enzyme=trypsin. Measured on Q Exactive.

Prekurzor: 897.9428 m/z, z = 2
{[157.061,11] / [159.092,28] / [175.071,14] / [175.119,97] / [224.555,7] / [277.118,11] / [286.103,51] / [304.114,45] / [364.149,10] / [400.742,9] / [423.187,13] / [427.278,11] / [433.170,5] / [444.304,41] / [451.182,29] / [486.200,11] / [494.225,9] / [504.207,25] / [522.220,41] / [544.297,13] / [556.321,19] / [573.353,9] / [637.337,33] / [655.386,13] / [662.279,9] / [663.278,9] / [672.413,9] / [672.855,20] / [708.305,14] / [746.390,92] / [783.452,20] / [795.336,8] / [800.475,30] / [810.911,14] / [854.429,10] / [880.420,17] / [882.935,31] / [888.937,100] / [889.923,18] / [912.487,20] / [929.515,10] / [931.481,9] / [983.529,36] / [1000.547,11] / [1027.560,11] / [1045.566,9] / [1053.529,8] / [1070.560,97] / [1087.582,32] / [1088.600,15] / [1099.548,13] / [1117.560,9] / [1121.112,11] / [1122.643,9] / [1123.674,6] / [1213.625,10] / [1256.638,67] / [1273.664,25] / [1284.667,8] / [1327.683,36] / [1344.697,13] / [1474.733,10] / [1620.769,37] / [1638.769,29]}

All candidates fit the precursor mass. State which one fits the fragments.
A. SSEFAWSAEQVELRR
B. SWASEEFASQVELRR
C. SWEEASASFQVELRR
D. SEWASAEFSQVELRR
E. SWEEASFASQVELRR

A, sequence SSEFAWSAEQVELRR.

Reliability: very high, 99%
Assigned peaks:
mz,ion
888.937,p-H2O^2
1070.560,y9-NH3
175.119,y1
746.390,y12^2
1256.638,y10-NH3
286.103,b3-H2O
304.114,b3
444.304,y3
522.220,b5
1620.769,b14
1327.683,y11-NH3
983.529,y8-NH3
637.337,y10^2
1087.582,y9
800.475,y6
451.182,b4
159.092,imm. W
504.207,b5-H2O
1273.664,y10
783.452,y6-NH3
912.487,y7-NH3
672.855,y11^2
556.321,y4-NH3
175.071,b2
708.305,b6
810.911,y13^2
655.386,y5-NH3
423.187,a4
544.297,y9^2
1344.697,y11
277.118,internal EF
157.061,b2-H2O
427.278,y3-NH3
1000.547,y8
854.429,y14^2
929.515,y7
364.149,internal SEF
1474.733,y12-NH3
494.225,a5
672.413,y5
573.353,y4
795.336,b7
433.170,b4-H2O